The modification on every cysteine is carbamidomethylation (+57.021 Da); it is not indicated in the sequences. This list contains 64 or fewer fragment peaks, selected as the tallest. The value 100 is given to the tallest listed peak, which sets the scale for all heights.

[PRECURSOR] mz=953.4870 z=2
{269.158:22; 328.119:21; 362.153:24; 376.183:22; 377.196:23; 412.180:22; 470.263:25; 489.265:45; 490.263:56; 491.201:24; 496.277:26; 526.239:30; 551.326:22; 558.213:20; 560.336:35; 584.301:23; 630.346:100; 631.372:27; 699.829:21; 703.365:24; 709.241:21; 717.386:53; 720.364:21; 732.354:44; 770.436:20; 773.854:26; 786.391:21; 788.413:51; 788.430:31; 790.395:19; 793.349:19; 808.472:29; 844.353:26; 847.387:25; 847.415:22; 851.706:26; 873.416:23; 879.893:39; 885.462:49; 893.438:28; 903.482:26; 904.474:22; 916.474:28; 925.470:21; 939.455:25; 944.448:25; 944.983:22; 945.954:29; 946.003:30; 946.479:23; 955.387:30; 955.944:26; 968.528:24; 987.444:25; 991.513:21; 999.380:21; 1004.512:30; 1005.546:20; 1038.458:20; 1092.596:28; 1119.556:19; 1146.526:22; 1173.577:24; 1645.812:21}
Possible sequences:
1. VIFEVDSLSQASPATVSR: 0.99
Mods: none
Formula: C83H136N22O29
Mass error: -13.1 ppm
Explained intensity: 25%
Backbone bonds with an ion: 9 of 17
Precursor neutral mass: 1904.959 Da
Peak identities: y6 = 630.35 | y7 = 717.39 | y8 = 788.43 | y9 = 916.47 | y16^2 = 847.42 | b4 = 489.27 | b6 = 703.37 | b7 = 790.40 | b8 = 903.48 | b8-18 = 885.46 | p-17^2 = 944.98 | internal FEV = 376.18

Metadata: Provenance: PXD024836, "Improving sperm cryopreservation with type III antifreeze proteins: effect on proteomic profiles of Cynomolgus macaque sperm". Digestion of the proteins employed trypsin. Source instrument: timsTOF Pro.